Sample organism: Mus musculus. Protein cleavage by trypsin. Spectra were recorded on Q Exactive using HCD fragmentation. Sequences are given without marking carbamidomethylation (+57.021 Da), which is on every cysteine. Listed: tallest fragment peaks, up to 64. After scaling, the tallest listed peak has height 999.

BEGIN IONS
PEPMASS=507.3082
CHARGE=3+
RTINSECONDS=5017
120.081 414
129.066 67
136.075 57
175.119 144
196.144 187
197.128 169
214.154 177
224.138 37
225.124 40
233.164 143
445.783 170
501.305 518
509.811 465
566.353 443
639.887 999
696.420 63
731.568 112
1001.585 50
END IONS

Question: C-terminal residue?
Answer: Arginine, i.e. R.

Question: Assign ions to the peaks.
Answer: y(1) (175.12), y(7)++ (445.78), y(8)++ (509.81), y(9)++ (566.35), y(10)++ (639.89), y(8)-NH3 (1001.59), b(2)-H2O (224.14), b(2)-NH3 (225.12), a(2) (214.15), prec-H2O+++ (501.31), Imm-F (120.08)

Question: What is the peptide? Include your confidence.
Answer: QIFIQSVIRFLR
Confidence: secure, 99%
Runners-up: n/a

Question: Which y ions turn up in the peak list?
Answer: y1, y7, y8, y9 and y10.

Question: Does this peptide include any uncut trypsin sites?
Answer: Yes; the enzyme missed 1, after R9.

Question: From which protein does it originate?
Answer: Chitinase-like protein 3 (Chil3, O35744), residues 117 to 128.

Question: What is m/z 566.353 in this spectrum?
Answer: Ion: y(9)++. m/z: 566.353. Corresponds to the last 9 residues (IQSVIRFLR), charge 2+.